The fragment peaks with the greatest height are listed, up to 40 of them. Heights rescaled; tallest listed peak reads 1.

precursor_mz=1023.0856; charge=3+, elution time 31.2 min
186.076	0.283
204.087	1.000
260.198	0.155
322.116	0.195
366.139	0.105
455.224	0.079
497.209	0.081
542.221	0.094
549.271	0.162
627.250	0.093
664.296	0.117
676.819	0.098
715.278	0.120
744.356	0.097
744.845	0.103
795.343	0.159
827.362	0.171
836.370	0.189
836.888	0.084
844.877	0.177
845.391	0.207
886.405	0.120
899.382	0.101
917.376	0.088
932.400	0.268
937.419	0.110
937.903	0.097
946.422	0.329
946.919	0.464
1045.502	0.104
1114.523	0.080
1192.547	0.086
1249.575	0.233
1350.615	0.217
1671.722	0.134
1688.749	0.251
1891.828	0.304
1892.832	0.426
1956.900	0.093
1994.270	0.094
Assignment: SN[Glycan:HexNAc2Hex6]HTGFLHMDC[Carbamidomethyl]EIK
Match confidence: highly likely
Calculated monoisotopic mass: 3066.2204 Da
Error: +4.8 ppm
Explained intensity: 72%
Bond coverage: 9 of 13
Observed mass: 3066.235 Da
Stretches of unproven order: S1-N2, F6-L7, C11-E12, I13-K14
Assigned peaks: HexNAc-H2O at 186.076 | HexNAc at 204.087 | y2 at 260.198 | b3-NH3 at 322.116 | HexHexNAc at 366.139 | b5 at 497.209 | y4 at 549.271 | b6-NH3 at 627.250 | y5 at 664.296 | b12++ at 715.278 | y12++ at 744.356 | y6 at 795.343 | Y0++ at 844.877 | y7 at 932.400 | Y1++ at 946.422 | Y1++ M+1 at 946.919 | y9 at 1192.547 | y10 at 1249.575 | y11 at 1350.615 | Y0 at 1688.749 | Y1 at 1891.828 | Y1 M+1 at 1892.832

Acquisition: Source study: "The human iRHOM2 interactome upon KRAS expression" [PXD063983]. The sample comes from Homo sapiens. Sample conditions: material: cells (anti-HA immunoprecipitate); genotype: HA-iRhom2 wild type; treatment: KRAS G12V expression; medium: DMEM high glucose with 10% FBS; extract: anti-HA pull-down, on-bead tryptic digest. Proteins were cut into peptides with trypsin. The measurements used Q Exactive as the mass spectrometer and HCD for fragmentation.